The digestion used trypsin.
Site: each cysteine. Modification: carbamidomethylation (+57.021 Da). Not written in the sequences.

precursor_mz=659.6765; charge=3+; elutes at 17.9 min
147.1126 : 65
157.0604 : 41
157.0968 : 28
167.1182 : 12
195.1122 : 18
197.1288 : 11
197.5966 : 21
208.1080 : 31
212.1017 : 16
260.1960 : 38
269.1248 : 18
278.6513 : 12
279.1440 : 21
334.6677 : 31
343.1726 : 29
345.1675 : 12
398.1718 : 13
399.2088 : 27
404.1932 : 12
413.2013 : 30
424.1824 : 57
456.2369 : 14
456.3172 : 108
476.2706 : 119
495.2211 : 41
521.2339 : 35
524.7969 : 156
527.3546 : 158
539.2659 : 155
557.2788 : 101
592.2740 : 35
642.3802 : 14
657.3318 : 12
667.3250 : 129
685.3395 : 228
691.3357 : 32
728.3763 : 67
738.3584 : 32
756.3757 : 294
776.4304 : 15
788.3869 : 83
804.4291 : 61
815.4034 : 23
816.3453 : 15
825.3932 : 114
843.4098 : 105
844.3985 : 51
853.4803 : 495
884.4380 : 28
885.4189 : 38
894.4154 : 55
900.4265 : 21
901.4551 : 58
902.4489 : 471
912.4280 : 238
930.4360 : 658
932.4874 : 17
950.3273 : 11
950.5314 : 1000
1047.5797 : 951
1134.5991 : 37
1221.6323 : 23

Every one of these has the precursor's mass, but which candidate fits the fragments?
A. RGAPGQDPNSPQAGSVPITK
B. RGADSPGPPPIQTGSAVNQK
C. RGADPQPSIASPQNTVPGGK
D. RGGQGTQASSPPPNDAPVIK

RGGQGTQASSPPPNDAPVIK, labeled D.

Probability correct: 0.99
Assigned peaks:
- y1, 147.1126
- internal PP-CO, 167.1182
- internal PP, 195.1122
- internal PV, 197.1288
- internal PN, 212.1017
- y2, 260.1960
- b6 2+, 279.1440
- b7 2+, 343.1726
- b4, 399.2088
- b9-H2O 2+, 413.2013
- internal PPND, 424.1824
- b5, 456.2369
- y4, 456.3172
- internal PPNDA, 495.2211
- internal PPPND, 521.2339
- y5, 527.3546
- b6-H2O, 539.2659
- b6, 557.2788
- internal PPPNDA, 592.2740
- y6, 642.3802
- b7-H2O, 667.3250
- b7, 685.3395
- a8, 728.3763
- b8-H2O, 738.3584
- b8, 756.3757
- b9-H2O, 825.3932
- b9, 843.4098
- y8, 853.4803
- y19-NH3 2+, 902.4489
- b10-H2O, 912.4280
- b10, 930.4360
- y9, 950.5314
- y10, 1047.5797
- y11, 1134.5991
- y12, 1221.6323